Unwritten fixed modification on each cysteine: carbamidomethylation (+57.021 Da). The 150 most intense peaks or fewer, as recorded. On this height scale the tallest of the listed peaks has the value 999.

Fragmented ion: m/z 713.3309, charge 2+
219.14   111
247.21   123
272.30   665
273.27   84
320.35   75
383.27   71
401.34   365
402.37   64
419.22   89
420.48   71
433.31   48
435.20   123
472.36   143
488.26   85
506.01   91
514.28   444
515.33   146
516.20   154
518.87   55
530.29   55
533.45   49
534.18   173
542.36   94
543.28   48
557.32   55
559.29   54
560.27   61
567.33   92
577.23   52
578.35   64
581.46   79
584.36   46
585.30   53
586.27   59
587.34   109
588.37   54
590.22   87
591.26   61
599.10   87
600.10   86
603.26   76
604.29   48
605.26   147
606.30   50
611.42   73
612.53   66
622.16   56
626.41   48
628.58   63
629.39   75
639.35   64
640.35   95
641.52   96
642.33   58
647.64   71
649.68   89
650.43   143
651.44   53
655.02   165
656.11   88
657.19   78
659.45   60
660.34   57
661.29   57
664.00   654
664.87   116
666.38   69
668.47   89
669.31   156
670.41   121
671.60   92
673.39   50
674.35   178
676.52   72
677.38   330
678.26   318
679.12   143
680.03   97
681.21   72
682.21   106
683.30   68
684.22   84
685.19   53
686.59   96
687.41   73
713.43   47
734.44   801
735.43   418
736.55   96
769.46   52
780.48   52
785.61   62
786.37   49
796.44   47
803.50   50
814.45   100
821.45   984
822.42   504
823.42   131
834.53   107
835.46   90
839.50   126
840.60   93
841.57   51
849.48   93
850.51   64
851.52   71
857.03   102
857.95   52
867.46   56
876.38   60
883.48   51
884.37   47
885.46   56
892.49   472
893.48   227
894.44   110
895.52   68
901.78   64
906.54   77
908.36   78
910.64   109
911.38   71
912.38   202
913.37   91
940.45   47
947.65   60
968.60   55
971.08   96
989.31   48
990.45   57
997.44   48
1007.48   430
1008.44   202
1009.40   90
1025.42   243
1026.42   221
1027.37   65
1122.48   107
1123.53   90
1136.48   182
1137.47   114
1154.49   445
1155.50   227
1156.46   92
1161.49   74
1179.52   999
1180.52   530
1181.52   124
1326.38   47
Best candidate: VFGDDASGYLEPR (prob. 99%)
PTMs: none | Molecular formula: C63H92N16O22 | Calculated mass: 1424.6572 Da | Precursor mass error: -7.0 ppm | Backbone bonds with an ion: 11 of 12 | From protein: Lipoprotein (PP_5648, A0A140FWK0) | Position in protein: 55-67 | Organism: Pseudomonas putida | Precursor neutral mass: 1424.647 Da | Order taken from the database: P12-R13
Ion assignments: a(2) 219.14, b(2) 247.21, y(2) 272.30, y(3)-H2O 383.27, y(3) 401.34, y(3) M+1 402.37, b(4) 419.22, y(4) 514.28, y(4) M+1 515.33, b(5)-H2O 516.20, b(5) 534.18, a(6) 577.23, b(6)-H2O 587.34, b(6)-H2O M+1 588.37, b(6) 605.26, b(6) M+1 606.30, y(5)-H2O 659.45, y(12)^2 664.00, b(7)-H2O 674.35, y(5) 677.38, y(6) 734.44, y(6) M+1 735.43, y(7)-H2O 803.50, y(7) 821.45, y(7) M+1 822.42, y(8) 892.49, y(8) M+1 893.48, b(9) 912.38, b(9) M+1 913.37, y(9)-NH3 990.45, a(10) 997.44, y(9) 1007.48, y(9) M+1 1008.44, b(10) 1025.42, y(10) 1122.48, y(10) M+1 1123.53, b(11)-H2O 1136.48, b(11)-H2O M+1 1137.47, b(11) 1154.49, b(11) M+1 1155.50, y(11)-H2O 1161.49, y(11) 1179.52, y(11) M+1 1180.52

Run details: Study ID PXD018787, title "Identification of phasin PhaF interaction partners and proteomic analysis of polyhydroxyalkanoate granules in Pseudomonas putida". Sample from Pseudomonas putida KT2440. Conditions of this sample: strain: KT2440; material: PHA granules; medium: M63 nitrogen-limited minimal medium with 15 mM sodium octanoate; time: 24 hours; extract: sucrose gradient granule isolation. Digest: trypsin. Instrument and fragmentation method: LTQ Orbitrap Velos, CID. MS2 resolution: low (0.5 m/z tolerance).